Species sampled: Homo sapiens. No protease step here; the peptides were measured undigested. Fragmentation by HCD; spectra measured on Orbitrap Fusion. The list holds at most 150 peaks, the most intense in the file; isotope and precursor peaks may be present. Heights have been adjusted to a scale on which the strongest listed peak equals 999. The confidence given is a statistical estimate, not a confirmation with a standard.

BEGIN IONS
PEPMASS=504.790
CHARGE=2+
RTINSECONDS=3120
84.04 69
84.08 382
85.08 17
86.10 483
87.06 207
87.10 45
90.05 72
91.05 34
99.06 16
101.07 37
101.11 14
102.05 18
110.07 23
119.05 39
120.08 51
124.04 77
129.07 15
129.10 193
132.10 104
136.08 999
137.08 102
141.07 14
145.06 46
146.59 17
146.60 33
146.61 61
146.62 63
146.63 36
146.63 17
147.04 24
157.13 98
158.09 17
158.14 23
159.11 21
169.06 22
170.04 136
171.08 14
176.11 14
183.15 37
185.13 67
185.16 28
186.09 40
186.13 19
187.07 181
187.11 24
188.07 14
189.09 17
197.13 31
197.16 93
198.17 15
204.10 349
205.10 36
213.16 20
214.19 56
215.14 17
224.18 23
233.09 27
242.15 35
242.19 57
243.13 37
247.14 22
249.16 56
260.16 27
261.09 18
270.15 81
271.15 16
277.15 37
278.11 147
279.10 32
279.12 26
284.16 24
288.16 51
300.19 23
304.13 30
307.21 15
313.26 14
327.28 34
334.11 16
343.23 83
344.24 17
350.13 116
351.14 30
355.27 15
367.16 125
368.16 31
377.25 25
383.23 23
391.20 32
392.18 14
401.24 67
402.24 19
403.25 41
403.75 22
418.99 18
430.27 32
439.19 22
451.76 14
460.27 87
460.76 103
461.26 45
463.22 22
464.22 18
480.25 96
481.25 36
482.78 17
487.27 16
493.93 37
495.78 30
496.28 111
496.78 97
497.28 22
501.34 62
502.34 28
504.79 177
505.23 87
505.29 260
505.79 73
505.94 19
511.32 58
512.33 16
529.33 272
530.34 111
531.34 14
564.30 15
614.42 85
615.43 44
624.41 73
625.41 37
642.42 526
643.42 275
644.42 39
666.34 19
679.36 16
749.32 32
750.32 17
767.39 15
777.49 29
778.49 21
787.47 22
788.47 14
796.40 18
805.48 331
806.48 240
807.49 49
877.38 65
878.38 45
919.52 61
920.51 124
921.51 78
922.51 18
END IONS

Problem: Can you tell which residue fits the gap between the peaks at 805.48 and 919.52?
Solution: With a residue mass of 114.04, asparagine (N) matches the gap of 114.04.

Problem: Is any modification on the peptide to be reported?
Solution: Modifications to report: none.

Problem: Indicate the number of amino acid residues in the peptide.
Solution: 9 residues long.

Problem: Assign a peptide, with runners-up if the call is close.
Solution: KITSVLYNA
Probability correct: 99%

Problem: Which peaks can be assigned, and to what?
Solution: immonium K-NH3 at 84.08, immonium K-NH3 isotope at 85.08, immonium L/I at 86.10, immonium N at 87.06, immonium L/I isotope at 87.10, y1 at 90.05, a1 at 101.11, immonium Y at 136.08, immonium Y isotope at 137.08, int(SV-CO) at 159.11, int(TS-H2O) at 171.08, int(VL-CO) at 185.16, y2-H2O at 186.09, y2-NH3 at 187.07, int(SV) at 187.11, y2-NH3 isotope at 188.07, int(TS) at 189.09, int(IT-H2O) at 197.13, y2 at 204.10, y2 isotope at 205.10, int(VL) at 213.16, a2 at 214.19, int(IT) at 215.14, b2-H2O at 224.18, b2 at 242.19, int(LY-CO) at 249.16, int(TSV-H2O) at 270.15, int(TSV-H2O) isotope at 271.15, int(LY) at 277.15, int(YN) at 278.11, int(YN) isotope at 279.12, int(TSV) at 288.16, int(SVL) at 300.19, b3 at 343.23, b3 isotope at 344.24, y3-NH3 at 350.13, y3-NH3 isotope at 351.14, y3 at 367.16, y3 isotope at 368.16, int(LYN) at 391.20, int(ITSV) at 401.24, int(ITSV) isotope at 402.24, b7++ at 403.25, b7++ isotope at 403.75, b4 at 430.27, b8-NH3++ at 451.76, b8++ at 460.27, y4-NH3 at 463.22, y4 at 480.25, y4 isotope at 481.25, parent-H2O++ at 495.78, parent-NH3++ at 496.28, parent-NH3++ isotope at 496.78, parent-NH3++ 2nd isotope at 497.28, a5 at 501.34, a5 isotope at 502.34, parent++ at 504.79, b5-H2O at 511.32, b5-H2O isotope at 512.33, b5 at 529.33, b5 isotope at 530.34, b5 2nd isotope at 531.34, a6 at 614.42, a6 isotope at 615.43, b6-H2O at 624.41, b6-H2O isotope at 625.41, b6 at 642.42, b6 isotope at 643.42, b6 2nd isotope at 644.42, y6 at 666.34, y7 at 767.39, a7 at 777.49, a7 isotope at 778.49, b7-H2O at 787.47, b7-H2O isotope at 788.47, b7 at 805.48, b7 isotope at 806.48, b7 2nd isotope at 807.49, b8 at 919.52

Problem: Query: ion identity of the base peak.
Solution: That peak, m/z 136.08, is immonium Y: the immonium ion of tyrosine.